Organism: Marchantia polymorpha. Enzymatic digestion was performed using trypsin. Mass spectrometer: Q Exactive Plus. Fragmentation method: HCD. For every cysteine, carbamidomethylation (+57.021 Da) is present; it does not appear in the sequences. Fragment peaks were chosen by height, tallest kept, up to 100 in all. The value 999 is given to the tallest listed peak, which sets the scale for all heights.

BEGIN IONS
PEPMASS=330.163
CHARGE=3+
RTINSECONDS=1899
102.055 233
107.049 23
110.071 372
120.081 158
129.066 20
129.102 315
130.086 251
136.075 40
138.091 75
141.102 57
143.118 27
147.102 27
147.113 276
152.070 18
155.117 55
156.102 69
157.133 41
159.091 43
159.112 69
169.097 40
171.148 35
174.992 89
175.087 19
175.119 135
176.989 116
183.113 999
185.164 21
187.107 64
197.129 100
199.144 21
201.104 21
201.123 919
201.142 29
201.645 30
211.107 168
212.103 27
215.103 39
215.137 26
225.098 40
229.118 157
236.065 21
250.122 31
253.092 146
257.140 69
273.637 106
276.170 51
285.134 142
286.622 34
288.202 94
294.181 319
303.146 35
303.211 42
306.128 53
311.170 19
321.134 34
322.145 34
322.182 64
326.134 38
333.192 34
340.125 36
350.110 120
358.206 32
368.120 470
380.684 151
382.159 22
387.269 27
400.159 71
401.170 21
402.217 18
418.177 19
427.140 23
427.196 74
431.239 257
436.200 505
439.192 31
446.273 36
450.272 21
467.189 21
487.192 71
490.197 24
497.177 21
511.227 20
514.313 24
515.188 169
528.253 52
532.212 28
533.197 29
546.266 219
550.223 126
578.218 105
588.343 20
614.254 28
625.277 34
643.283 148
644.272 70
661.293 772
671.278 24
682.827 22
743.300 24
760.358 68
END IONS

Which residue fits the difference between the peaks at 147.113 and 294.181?
gap=147.068; residue=phenylalanine (F); residue mass=147.068

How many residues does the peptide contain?
Residue count: 8.

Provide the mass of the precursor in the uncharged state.
Result 987.467 Da; calc: (m/z − 1.00728) × 3.

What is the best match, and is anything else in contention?
  VEVDDHFK (prob. 99%)

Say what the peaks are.
immonium E at 102.055 | immonium H at 110.071 | immonium F at 120.081 | y1-H2O at 129.102 | y1-NH3 at 130.086 | y1 at 147.113 | internal-VD-CO at 187.107 | a2 at 201.123 | b2-H2O at 211.107 | internal-VD at 215.103 | internal-DH-CO at 225.098 | b2 at 229.118 | internal-DH at 253.092 | internal-HF-CO at 257.140 | y4^2+ at 273.637 | y2-H2O at 276.170 | internal-HF at 285.134 | y2 at 294.181 | y5-H2O^2+ at 322.145 | internal-DDH at 368.120 | y6^2+ at 380.684 | internal-DHF at 400.159 | y3 at 431.239 | y7-H2O^2+ at 436.200 | internal-VDDH at 467.189 | internal-DDHF at 515.188 | y4-H2O at 528.253 | y4 at 546.266 | y5-H2O at 643.283 | y5-NH3 at 644.272 | y5 at 661.293 | y6 at 760.358